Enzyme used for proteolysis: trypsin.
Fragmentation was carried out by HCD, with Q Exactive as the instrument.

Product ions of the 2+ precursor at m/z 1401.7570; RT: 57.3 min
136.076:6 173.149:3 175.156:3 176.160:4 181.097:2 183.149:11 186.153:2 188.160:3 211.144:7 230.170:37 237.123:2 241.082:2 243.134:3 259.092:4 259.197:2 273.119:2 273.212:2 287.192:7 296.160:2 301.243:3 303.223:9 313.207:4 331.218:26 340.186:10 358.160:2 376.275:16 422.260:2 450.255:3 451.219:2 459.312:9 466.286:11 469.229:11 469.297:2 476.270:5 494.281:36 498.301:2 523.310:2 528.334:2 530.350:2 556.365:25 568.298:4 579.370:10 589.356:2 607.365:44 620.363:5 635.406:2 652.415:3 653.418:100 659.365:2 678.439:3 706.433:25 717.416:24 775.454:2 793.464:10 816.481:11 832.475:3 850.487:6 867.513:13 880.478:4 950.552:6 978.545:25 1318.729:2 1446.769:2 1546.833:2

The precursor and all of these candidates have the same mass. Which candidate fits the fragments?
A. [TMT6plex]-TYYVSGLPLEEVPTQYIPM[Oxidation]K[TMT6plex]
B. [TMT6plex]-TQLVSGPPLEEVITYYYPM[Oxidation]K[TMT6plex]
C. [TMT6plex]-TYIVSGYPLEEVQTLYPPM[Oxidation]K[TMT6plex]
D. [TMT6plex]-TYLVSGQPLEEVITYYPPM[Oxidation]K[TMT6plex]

D
The matched b and y ions number 5 for A, 4 for B, 11 for C and 13 for D.

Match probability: 99%
Peak identities: y4-CH4SO (653.42), b3 (607.37), whole tag (230.17), b2 (494.28), b1 (331.22), b7 (978.55), b4 (706.43), y3-CH4SO (556.37), y4 (717.42), y1 (376.28), internal-PLEE (469.23), y5-CH4SO (816.48), internal-PL-CO (183.15), a2 (466.29), internal-PLE (340.19), a3 (579.37), b5 (793.46), a1 (303.22), y2-CH4SO (459.31), internal-PL (211.14), a7 (950.55), b6 (850.49), imm Y (136.08), b2-H2O (476.27), y3 (620.36), y5 (880.48), internal-EE (259.09), internal-PLEEV (568.30), b6-H2O (832.48), internal-LE (243.13), a4 (678.44), b11 (1446.77), internal-EE-H2O (241.08), internal-SGQ (273.12), b5-H2O (775.45), internal-EEV (358.16), y2 (523.31), b3-H2O (589.36)